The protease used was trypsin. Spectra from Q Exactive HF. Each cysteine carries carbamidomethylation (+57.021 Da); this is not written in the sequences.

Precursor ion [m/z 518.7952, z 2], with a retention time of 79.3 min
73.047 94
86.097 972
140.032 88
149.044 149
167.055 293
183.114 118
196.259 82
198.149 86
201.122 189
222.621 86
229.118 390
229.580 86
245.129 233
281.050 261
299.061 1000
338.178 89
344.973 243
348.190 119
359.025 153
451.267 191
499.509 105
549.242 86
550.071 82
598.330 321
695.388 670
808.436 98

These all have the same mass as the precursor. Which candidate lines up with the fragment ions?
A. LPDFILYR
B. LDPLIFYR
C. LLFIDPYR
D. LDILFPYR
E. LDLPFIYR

Option: E; peptide: LDLPFIYR.

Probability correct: 99%
Labelled peaks: 86.097 = L/I immonium; 201.122 = a2; 229.118 = b2; 245.129 = int(PF); 338.178 = y2; 451.267 = y3; 598.330 = y4; 695.388 = y5